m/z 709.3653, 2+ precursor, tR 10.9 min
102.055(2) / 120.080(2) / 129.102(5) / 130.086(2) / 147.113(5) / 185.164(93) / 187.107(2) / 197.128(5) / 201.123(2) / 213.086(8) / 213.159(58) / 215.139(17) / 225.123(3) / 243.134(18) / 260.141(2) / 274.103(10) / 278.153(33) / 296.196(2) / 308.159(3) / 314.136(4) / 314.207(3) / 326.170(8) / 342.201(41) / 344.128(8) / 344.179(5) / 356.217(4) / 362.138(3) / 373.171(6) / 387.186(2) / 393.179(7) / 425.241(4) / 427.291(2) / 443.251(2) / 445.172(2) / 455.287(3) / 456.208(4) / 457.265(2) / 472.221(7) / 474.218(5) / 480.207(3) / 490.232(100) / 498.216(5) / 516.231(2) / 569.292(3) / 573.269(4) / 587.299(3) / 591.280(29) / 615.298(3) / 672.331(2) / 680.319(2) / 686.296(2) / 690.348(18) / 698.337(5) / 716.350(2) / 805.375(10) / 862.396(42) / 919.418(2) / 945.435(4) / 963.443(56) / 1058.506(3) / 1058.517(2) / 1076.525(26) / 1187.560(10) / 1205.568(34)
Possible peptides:
1. VIELTGDVTPDMK 0.99
Modified residues: none
Elemental formula: C61H104N14O22S
Calculated mass: 1416.7170 Da
Precursor error: -0.7 ppm
Explained intensity: 92%
Backbone bonds with an ion: 11 of 12
Neutral mass: 1416.716 Da
Explained peaks: 147.113 (y1), 278.153 (y2), 393.179 (y3), 490.232 (y4), 591.280 (y5), 690.348 (y6), 805.375 (y7), 862.396 (y8), 963.443 (y9), 1076.525 (y10), 1205.568 (y11), 213.159 (b2), 342.201 (b3), 455.287 (b4), 129.102 (y1-H2O), 130.086 (y1-NH3), 260.141 (y2-H2O), 472.221 (y4-H2O), 573.269 (y5-H2O), 672.331 (y6-H2O), 945.435 (y9-H2O), 1058.517 (y10-H2O), 1187.560 (y11-H2O), 185.164 (a2), 314.207 (a3), 427.291 (a4), 197.128 (internal LT-H2O), 201.123 (internal VT), 213.086 (internal PD), 215.139 (internal LT), 225.123 (internal IE-H2O), 243.134 (internal IE), 274.103 (internal TGD), 314.136 (internal TPD), 326.170 (internal ELT-H2O), 344.128 (internal PDM), 344.179 (internal ELT), 356.217 (internal IEL), 373.171 (internal TGDV), 387.186 (internal LTGD), 445.172 (internal TPDM), 457.265 (internal IELT), 102.055 (E immonium)

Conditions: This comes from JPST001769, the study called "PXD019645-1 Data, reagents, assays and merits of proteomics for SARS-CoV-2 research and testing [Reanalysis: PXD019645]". The sample was digested using trypsin. What were the spectra measured on? Orbitrap Fusion Lumos.